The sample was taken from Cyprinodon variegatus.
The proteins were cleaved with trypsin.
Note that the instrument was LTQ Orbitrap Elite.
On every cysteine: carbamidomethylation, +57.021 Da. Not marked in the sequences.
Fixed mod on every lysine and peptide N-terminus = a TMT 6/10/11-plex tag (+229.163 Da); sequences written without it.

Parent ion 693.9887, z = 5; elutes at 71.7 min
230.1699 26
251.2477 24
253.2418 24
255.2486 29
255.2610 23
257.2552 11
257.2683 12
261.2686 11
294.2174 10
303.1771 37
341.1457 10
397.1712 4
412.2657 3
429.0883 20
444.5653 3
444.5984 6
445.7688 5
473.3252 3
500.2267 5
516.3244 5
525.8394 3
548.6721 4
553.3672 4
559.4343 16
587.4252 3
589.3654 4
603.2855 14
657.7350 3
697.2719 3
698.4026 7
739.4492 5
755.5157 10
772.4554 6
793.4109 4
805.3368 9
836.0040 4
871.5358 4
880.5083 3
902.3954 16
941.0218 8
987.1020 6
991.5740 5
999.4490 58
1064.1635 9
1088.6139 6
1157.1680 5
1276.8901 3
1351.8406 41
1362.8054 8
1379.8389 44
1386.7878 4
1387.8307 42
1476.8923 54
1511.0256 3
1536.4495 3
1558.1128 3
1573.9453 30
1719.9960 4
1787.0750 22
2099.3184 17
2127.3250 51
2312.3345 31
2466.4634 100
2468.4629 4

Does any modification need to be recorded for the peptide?
Nope.

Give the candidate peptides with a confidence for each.
KPAPIREEPPPVKPQDPPSDQGDQR (prob. 0.99)

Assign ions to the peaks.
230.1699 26 whole tag
251.2477 24 none
253.2418 24 none
255.2486 29 none
255.2610 23 none
257.2552 11 none
257.2683 12 none
261.2686 11 none
294.2174 10 b_1²⁺
303.1771 37 y_2
341.1457 10 PQD internal
397.1712 4 DPPS internal
412.2657 3 none
429.0883 20 none
444.5653 3 none
444.5984 6 none
445.7688 5 none
473.3252 3 none
500.2267 5 y_9²⁺
516.3244 5 none
525.8394 3 none
548.6721 4 none
553.3672 4 none
559.4343 16 a_1
587.4252 3 b_1
589.3654 4 none
603.2855 14 y_5
657.7350 3 none
697.2719 3 none
698.4026 7 KPQD internal
739.4492 5 none
755.5157 10 b_3
772.4554 6 none
793.4109 4 none
805.3368 9 y_7
836.0040 4 b_11²⁺
871.5358 4 none
880.5083 3 none
902.3954 16 y_8
941.0218 8 none
987.1020 6 none
991.5740 5 none
999.4490 58 y_9
1064.1635 9 b_13²⁺
1088.6139 6 none
1157.1680 5 none
1276.8901 3 none
1351.8406 41 a_8
1362.8054 8 b_8-NH3
1379.8389 44 b_8
1386.7878 4 none
1387.8307 42 none
1476.8923 54 b_9
1511.0256 3 none
1536.4495 3 none
1558.1128 3 none
1573.9453 30 b_10
1719.9960 4 none
1787.0750 22 none
2099.3184 17 a_13
2127.3250 51 b_13
2312.3345 31 none
2466.4634 100 none
2468.4629 4 none

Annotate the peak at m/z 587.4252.
It is b_1 at m/z 587.4252: the first residue (K), charge 1+.